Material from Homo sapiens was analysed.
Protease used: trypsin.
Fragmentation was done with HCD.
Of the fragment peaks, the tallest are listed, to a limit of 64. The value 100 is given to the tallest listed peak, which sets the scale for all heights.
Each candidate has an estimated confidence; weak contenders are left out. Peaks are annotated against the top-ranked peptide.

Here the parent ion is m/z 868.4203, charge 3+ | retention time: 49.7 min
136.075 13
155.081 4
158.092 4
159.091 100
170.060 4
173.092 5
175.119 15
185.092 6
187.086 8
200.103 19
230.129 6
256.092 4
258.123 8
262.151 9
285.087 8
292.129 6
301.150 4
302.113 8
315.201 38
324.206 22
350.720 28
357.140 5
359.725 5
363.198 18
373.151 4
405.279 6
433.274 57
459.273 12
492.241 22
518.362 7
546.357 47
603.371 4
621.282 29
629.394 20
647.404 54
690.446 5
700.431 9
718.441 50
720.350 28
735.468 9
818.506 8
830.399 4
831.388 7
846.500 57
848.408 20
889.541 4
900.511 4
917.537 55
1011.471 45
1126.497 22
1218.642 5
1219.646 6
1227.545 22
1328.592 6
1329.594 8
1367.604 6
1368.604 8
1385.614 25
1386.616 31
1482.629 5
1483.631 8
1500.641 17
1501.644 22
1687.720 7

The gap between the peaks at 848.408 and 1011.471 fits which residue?
The distance between the peaks is 163.063, which fits the residue mass of tyrosine (Y), 163.063.

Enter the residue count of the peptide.
20 residues.

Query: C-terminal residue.
That is arginine (R).

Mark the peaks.
- 175.119: y(1) +R
- 262.151: y(2) +S
- 363.198: y(3) +T
- 492.241: y(4) +E
- 621.282: y(5) +E
- 720.350: y(6) +V
- 848.408: y(7) +Q
- 1011.471: y(8) +Y
- 1126.497: y(9) +D
- 1227.545: y(10) +T
- 1328.592: y(11) +T
- 1385.614: y(12) +G
- 1500.641: y(13) +D
- 433.274: b(1) +[TMTpro]-Q
- 546.357: b(2) +I
- 647.404: b(3) +T
- 718.441: b(4) +A
- 846.500: b(5) +Q
- 917.537: b(6) +A
- 1218.642: b(8) +WD
- 158.092: y(1)-NH3
- 830.399: y(7)-H2O
- 831.388: y(7)-NH3
- 1367.604: y(12)-H2O
- 1482.629: y(13)-H2O
- 629.394: b(3)-H2O
- 700.431: b(4)-H2O
- 900.511: b(6)-NH3
- 405.279: a(1)
- 518.362: a(2)
- 690.446: a(4)
- 818.506: a(5)
- 889.541: a(6)
- 155.081: int TA-H2O
- 173.092: int TA
- 200.103: int AQ
- 230.129: int AW-CO
- 258.123: int AW
- 292.129: int YQ
- 301.150: int TAQ
- 302.113: int WD
- 373.151: int AWD
- 136.075: immonium Y
- 159.091: immonium W
- 1219.646: b(8) iso1
- 1329.594: y(11) iso1
- 1368.604: y(12)-H2O iso1
- 1386.616: y(12) iso1
- 1483.631: y(13)-H2O iso1
- 1501.644: y(13) iso1

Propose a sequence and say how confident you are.
[TMTpro]-QITAQAWDGTTDYQVEETSR [firm]